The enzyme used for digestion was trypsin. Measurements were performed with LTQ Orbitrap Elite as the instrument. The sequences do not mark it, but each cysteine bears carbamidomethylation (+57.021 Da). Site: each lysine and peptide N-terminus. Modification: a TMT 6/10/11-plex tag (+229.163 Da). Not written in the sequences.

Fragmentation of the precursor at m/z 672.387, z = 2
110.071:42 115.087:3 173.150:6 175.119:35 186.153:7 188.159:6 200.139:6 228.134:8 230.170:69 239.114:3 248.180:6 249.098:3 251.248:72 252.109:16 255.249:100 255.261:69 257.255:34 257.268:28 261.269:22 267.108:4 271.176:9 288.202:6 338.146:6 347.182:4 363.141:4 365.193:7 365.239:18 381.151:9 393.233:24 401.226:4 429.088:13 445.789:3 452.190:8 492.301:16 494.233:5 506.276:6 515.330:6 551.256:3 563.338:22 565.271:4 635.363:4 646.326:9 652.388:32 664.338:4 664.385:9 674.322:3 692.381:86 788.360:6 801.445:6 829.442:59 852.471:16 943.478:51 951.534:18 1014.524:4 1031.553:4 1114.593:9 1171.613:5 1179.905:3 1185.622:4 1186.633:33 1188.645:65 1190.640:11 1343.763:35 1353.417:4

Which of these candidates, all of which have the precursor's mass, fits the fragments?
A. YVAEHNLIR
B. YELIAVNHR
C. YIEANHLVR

The peptide is YVAEHNLIR (A).

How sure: 0.99
Peaks accounted for: 110.071 -> immonium H | 175.119 -> y(1) | 230.170 -> cleaved tag | 271.176 -> y(2)-17 | 288.202 -> y(2) | 338.146 -> int(AEH) | 363.141 -> int(EHN-18) | 365.193 -> int(HNL) | 365.239 -> a(1) | 381.151 -> int(EHN) | 393.233 -> b(1) | 452.190 -> int(AEHN) | 492.301 -> b(2) | 494.233 -> int(EHNL) | 515.330 -> y(4) | 563.338 -> b(3) | 635.363 -> y(5)-17 | 652.388 -> y(5) | 664.385 -> a(4) | 692.381 -> b(4) | 801.445 -> a(5) | 829.442 -> b(5) | 852.471 -> y(7) | 943.478 -> b(6) | 951.534 -> y(8) | 1343.763 -> parent